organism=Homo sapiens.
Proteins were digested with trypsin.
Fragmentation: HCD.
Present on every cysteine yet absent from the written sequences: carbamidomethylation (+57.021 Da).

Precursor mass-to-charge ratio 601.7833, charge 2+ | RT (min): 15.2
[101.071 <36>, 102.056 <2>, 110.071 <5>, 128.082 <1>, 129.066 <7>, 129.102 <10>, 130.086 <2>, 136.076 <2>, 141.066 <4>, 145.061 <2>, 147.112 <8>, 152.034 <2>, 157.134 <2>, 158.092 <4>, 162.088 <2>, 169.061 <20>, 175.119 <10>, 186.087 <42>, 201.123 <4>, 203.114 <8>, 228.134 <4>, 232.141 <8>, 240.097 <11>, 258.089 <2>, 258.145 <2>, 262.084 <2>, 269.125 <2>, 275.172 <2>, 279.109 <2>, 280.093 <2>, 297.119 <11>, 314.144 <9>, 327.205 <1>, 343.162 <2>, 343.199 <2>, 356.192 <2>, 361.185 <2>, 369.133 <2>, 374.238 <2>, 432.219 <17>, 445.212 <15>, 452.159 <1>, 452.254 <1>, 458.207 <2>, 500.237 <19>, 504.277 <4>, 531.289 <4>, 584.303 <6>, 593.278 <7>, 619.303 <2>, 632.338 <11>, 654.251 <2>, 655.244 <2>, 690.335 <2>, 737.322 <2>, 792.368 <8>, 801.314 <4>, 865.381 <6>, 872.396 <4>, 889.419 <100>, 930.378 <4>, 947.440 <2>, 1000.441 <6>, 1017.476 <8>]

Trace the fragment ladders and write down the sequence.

A neutral mass of 1201.552 Da follows from the precursor at m/z 601.7833 with charge 2+.

With water plus a proton (19.018) as the starting point, the y ladder from the C-terminus reads:
y1 175.119: +156.101 = R
y2 232.141: +57.022 = G
y3 361.185: +129.044 = E
y4 432.219: +71.034 = A
y5 531.289: +99.070 = V
y6 632.338: +101.049 = T
y7 792.368: +160.030 = C(+57.02)
y8 889.419: +97.051 = P
y9 1017.476: +128.057 = Q
Gap between the last y ion and the whole peptide (MH+): 185.08 = perhaps A + N, or G + Q (order unknown)

In the b series, reading runs from the N-terminus and begins at a proton (1.007):
b2 186.087: +185.080 = perhaps A + N, or G + Q (order unknown)
b3 314.144: +128.057 = Q

Together the steps give [185.080]QPCTVAEGR, with each open stretch written as its mass.

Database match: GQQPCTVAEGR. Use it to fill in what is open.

GQ accounts for the 185.080 gap (calc. 185.080).
The whole peptide comes to 1201.551 Da, against 1201.552 measured.

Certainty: 99%
Assignments: 175.119 y1+ | 232.141 y2+ | 361.185 y3+ | 432.219 y4+ | 531.289 y5+ | 632.338 y6+ | 792.368 y7+ | 889.419 y8+ | 445.212 y8++ | 1017.476 y9+ | 186.087 b2+ | 314.144 b3+ | 872.396 y8-NH3+ | 1000.441 y9-NH3+ | 500.237 y9-H2O++ | 169.061 b2-NH3+ | 297.119 b3-NH3+ | 655.244 b6-NH3+ | 158.092 a2+ | 201.123 TV internal | 258.089 PC internal | 262.084 CT internal | 458.207 PCTV internal | 101.071 immonium Q | 102.056 immonium E